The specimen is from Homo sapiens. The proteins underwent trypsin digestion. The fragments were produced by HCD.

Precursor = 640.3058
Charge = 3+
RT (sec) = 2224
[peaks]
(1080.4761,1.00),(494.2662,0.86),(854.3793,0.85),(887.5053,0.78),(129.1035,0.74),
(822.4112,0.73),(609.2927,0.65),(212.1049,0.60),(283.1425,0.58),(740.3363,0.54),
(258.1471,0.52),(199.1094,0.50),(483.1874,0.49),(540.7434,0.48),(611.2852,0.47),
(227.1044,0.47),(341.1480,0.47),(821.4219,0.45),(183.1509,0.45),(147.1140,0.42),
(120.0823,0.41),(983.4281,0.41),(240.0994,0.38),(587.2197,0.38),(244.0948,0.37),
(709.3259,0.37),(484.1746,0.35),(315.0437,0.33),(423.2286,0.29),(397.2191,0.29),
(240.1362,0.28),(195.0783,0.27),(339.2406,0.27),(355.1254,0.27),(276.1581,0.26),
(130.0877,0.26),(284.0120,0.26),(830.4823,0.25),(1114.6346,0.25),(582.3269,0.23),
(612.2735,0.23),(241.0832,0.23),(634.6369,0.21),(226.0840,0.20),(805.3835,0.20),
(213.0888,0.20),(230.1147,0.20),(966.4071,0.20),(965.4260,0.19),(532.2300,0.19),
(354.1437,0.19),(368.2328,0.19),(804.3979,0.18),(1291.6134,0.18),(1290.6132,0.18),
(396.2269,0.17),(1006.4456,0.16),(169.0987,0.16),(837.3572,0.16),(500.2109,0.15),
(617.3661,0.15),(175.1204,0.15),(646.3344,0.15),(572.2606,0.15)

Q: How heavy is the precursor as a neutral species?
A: 1917.896 Da, where the mass equals 3 times (m/z − 1.00728).

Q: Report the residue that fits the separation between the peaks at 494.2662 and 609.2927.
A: Here the gap is 115.0265, a match for aspartate (D) with its residue mass of 115.0269.

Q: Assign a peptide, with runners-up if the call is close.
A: QENEKPLPENMDAFEK
Certainty: 99%

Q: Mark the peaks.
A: 120.0823: immonium F, 129.1035: y1-18, 130.0877: y1-17, 147.1140: y1, 199.1094: PE-28 internal, 226.0840: EN-18 internal, 227.1044: PE internal, 230.1147: a2, 240.0994: b2-18, 241.0832: b2-17, 244.0948: EN internal, 258.1471: y2-18, 276.1581: y2, 339.2406: KPL internal, 341.1480: PEN internal, 354.1437: b3-18, 355.1254: b3-17, 423.2286: y3, 483.1874: b4-18, 484.1746: b4-17, 494.2662: y4, 532.2300: y9-17^2, 540.7434: y9^2, 587.2197: PENMD internal, 609.2927: y5, 611.2852: b5-18, 612.2735: b5-17, 634.6369: p-17^3, 709.3259: b6-17, 740.3363: y6, 821.4219: b7-18, 822.4112: b7-17, 837.3572: y7-17, 854.3793: y7, 983.4281: y8, 1080.4761: y9, 1290.6132: y11, 1291.6134: y11 isotope

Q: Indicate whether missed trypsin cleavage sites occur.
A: It has none.

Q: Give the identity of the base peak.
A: m/z 1080.4761 = y9; the last 9 residues (PENMDAFEK), charge 1+.